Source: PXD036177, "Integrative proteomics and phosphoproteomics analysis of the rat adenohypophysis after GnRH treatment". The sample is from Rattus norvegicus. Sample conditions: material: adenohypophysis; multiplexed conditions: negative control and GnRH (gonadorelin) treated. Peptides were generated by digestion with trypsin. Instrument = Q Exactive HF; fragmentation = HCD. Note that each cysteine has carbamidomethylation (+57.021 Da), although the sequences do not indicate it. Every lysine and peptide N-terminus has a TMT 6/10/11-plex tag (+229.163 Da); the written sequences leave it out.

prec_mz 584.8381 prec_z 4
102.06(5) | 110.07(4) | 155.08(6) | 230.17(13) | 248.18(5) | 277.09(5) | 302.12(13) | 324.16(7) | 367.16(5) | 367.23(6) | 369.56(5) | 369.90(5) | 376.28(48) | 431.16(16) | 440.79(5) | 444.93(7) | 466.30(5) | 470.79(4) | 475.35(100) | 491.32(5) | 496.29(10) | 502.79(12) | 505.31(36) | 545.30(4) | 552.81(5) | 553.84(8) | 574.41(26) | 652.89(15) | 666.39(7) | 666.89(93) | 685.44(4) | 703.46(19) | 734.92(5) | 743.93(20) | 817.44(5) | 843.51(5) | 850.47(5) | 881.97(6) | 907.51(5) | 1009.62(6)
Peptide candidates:
1) HVGKEPPEPGM(ox)EVVK	99%
Mods: oxidation on M11; Chemical formula: C96[13C]12H177N22[15N]3O29S; Monoisotopic mass: 2335.3178 Da; Error: +2.3 ppm; Matched intensity: 92%; Bond coverage: 12 of 14; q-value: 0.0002; Measured neutral mass: 2335.323 Da
Fragment assignments: y2 475.35, b8^2+ 666.89, y1 376.28, b5^2+ 505.31, y3 574.41, b10^2+ 743.93, y4 703.46, internal EPGM(ox) 431.16, tag ion 230.17, internal PGM(ox) 302.12, y7^2+ 502.79, b10^3+ 496.29, b6^2+ 553.84, internal EPP 324.16, b8^3+ 444.93, internal PG 155.08, b5 1009.62, b12^2+ 881.97, b1 367.23, b2 466.30, b11^2+ 817.44, y6-CH4SO 843.51, internal M(ox)E 277.09, Imm-E 102.06, b6^3+ isotope 369.90, b4^2+ 440.79, b10-H2O^2+ 734.92, b6^3+ 369.56, y6 907.51, y7-CH4SO^2+ 470.79, b11^3+ 545.30, y4-H2O 685.44, Imm-H 110.07